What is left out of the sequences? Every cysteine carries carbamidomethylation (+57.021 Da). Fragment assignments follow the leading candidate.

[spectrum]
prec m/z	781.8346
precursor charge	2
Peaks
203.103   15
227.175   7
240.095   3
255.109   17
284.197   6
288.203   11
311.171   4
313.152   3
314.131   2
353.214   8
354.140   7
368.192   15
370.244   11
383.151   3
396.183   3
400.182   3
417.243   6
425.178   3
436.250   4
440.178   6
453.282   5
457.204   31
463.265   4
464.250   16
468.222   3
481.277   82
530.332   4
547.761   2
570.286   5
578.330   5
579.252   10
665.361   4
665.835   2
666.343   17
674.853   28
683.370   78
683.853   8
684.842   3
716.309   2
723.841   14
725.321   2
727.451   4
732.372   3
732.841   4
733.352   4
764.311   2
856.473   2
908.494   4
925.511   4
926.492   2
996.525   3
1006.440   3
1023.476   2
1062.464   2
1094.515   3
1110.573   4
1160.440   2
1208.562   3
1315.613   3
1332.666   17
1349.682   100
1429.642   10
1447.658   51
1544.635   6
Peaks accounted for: 288.203 -> y2; 417.243 -> y3; 530.332 -> y4; 727.451 -> y6-H3PO4; 856.473 -> y7-H3PO4; 1023.476 -> y8-H3PO4; 1094.515 -> y9-H3PO4; 547.761 -> y9-H3PO4²⁺; 1208.562 -> y10-H3PO4; 240.095 -> b2-NH3; 354.140 -> b3-NH3; 425.178 -> b4-NH3; 732.841 -> p-H3PO4²⁺
Ranked matches:
1) QQNAS[Phospho]ES[Phospho]KLELR, 0.90
Molecular formula: C57H101N19O28P2; Monoisotopic mass: 1561.6539 Da; Error: +0.5 ppm; Intensity explained: 8%; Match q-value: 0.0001; Protein: ATPase family AAA domain-containing protein 2 (ATAD2, Q6PL18); Residues: 1229-1240

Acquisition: Organism: Homo sapiens. The study asks why CD22BBz CAR T-cells respond poorly to antigen-low leukemia, using SILAC phosphoproteomics. CD22BBz CAR Jurkat cells were co-incubated for 15 minutes with NALM6 cells expressing wild-type or low CD22. Heavy and light CAR-Jurkat cells were mixed per replicate, with label-flip in two of four replicates. Proteins were digested with trypsin. MS instrument: Q Exactive HF-X. Multiply charged fragments may be listed at their singly charged m/z, since the data were charge-deconvoluted.